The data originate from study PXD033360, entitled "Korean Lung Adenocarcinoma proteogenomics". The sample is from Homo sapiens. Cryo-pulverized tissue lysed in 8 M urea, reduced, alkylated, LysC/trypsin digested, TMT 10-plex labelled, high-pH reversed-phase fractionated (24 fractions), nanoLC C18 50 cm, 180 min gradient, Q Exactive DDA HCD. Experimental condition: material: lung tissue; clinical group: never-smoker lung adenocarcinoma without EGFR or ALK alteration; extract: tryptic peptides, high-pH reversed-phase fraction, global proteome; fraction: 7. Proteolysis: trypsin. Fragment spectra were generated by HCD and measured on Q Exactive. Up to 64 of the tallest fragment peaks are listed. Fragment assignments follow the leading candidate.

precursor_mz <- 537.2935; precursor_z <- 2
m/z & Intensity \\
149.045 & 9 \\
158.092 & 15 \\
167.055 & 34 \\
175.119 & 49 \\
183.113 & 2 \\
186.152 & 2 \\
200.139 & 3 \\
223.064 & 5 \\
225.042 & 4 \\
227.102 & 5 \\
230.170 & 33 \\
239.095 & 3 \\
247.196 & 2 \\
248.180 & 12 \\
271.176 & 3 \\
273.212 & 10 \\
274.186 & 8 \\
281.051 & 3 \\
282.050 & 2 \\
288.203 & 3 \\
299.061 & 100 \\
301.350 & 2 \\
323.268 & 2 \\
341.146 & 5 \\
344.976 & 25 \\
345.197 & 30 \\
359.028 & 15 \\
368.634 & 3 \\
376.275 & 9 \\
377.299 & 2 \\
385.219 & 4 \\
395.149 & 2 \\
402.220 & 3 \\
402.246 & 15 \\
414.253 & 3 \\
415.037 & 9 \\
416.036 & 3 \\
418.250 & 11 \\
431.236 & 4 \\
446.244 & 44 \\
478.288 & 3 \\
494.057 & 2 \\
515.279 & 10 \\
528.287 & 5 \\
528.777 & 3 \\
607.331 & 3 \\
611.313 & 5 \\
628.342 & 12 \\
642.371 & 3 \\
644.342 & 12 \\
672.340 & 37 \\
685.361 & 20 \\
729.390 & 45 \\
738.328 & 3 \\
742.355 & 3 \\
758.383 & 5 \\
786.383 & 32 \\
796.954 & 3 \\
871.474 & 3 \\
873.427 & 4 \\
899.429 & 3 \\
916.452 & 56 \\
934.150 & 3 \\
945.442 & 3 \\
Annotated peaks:
175.119  y1 +R
288.203  y2 +L
402.246  y3 +N
628.342  y5 +PE
729.390  y6 +T
345.197  b1 +(+229.16)-D
446.244  b2 +T
672.340  b4 +PE
786.383  b5 +N
158.092  y1-17
271.176  y2-17
385.219  y3-17
611.313  y5-17
418.250  a2
644.342  a4
528.287  p-18^2+
528.777  p-17^2+
227.102  PE internal
341.146  PEN internal
230.170  tag ion
Putative peptide: (+229.16)-DTPENLR, probability 95%
Mods: a TMT 6/10/11-plex tag on the N-terminus; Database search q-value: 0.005; Neutral mass: 1072.572 Da; Specificity: one end was not made by the enzyme; Order taken from the database: P3-E4